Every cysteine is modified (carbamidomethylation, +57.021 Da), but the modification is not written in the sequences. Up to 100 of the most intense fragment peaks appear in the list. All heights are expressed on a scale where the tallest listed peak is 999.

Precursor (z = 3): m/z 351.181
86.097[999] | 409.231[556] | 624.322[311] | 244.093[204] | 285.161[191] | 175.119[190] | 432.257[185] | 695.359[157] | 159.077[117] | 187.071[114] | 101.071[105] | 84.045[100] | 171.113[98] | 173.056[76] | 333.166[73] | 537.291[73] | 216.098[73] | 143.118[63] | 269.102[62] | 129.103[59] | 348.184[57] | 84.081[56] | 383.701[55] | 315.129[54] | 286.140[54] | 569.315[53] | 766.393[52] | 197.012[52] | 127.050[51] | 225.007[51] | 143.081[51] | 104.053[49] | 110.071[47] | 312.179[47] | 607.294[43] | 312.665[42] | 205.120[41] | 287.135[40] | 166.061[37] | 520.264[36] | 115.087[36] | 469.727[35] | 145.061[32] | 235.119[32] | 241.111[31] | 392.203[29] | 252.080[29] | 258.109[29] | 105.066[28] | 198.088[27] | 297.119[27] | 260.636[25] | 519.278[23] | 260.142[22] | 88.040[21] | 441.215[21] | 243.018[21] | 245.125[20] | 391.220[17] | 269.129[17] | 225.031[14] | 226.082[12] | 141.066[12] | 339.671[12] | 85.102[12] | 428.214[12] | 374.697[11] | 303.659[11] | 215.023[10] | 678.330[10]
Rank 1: LGDAASQPHR [99%]
Modifications: none; Theoretical neutral mass: 1050.5207 Da; Matched intensity: 79%; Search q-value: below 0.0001; Protein match: Energy-dependent translational throttle protein EttA (ettA, Q9HVJ1); Observed mass: 1050.521 Da; Residues the ladder does not order: none
Labelled peaks: 175.119: y(1) | 312.179: y(2) | 409.231: y(3) | 205.120: y(3)++ | 537.291: y(4) | 624.322: y(5) | 312.665: y(5)++ | 695.359: y(6) | 348.184: y(6)++ | 766.393: y(7) | 383.701: y(7)++ | 441.215: y(8)++ | 469.727: y(9)++ | 171.113: b(2) | 286.140: b(3) | 428.214: b(5) | 391.220: y(3)-H2O | 392.203: y(3)-NH3 | 519.278: y(4)-H2O | 520.264: y(4)-NH3 | 260.636: y(4)-NH3++ | 607.294: y(5)-NH3 | 303.659: y(5)-H2O++ | 678.330: y(6)-NH3 | 339.671: y(6)-NH3++ | 374.697: y(7)-H2O++ | 143.118: a(2) | 115.087: internal AA-CO | 141.066: internal AS-H2O | 143.081: internal AA | 145.061: internal GD-CO | 159.077: internal AS | 173.056: internal GD | 187.071: internal DA | 198.088: internal SQ-H2O | 216.098: internal SQ | 235.119: internal PH | 244.093: internal GDA | 258.109: internal DAA | 287.135: internal ASQ | 315.129: internal GDAA | 84.045: imm Q-NH3 | 86.097: imm L/I | 88.040: imm D | 101.071: imm Q | 110.071: imm H

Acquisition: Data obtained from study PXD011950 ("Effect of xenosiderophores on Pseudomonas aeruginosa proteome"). Material from Pseudomonas aeruginosa PAO1 was analysed. The sample: strain: PAO1; material: cell lysate; medium: iron-starvation medium. enzyme=trypsin. Data acquired on Q Exactive.